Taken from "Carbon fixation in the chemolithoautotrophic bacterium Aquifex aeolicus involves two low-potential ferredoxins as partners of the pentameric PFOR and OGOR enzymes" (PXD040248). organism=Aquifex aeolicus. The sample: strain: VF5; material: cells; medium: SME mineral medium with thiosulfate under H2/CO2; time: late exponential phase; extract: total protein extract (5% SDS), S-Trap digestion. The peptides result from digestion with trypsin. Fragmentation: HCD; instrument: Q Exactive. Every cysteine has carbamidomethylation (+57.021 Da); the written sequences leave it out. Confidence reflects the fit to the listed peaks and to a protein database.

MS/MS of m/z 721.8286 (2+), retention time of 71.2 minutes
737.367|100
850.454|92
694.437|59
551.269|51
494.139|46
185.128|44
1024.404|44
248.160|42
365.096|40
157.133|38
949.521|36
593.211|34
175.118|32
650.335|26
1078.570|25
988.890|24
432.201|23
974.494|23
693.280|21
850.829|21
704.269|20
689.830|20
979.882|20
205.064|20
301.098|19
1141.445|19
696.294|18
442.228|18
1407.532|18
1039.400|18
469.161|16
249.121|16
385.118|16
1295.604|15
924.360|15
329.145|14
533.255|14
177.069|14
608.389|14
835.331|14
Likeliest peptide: M(ox)GCEVISVSTDTK [0.99]
Formula: C57H99N15O24S2 | Calculated monoisotopic mass: 1441.6429 Da | Explained intensity: 51% | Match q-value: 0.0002 | Peptide ends: one end was not made by the enzyme
Identified fragments:
737.367|100 y(7)
850.454|92 y(8)
694.437|59 ?
551.269|51 y(5)
494.139|46 b(4)
185.128|44 ?
1024.404|44 ?
248.160|42 y(2)
365.096|40 b(3)
157.133|38 ?
949.521|36 y(9)
593.211|34 b(5)
175.118|32 ?
650.335|26 y(6)
1078.570|25 y(10)
988.890|24 ?
432.201|23 ?
974.494|23 ?
693.280|21 ?
850.829|21 ?
704.269|20 ?
689.830|20 precursor-CH4SO++
979.882|20 ?
205.064|20 b(2)
301.098|19 b(3)-CH4SO
1141.445|19 ?
696.294|18 ?
442.228|18 ?
1407.532|18 ?
1039.400|18 ?
469.161|16 ?
249.121|16 ?
385.118|16 ?
1295.604|15 y(12)
924.360|15 ?
329.145|14 ?
533.255|14 y(5)-H2O
177.069|14 a(2)
608.389|14 ?
835.331|14 ?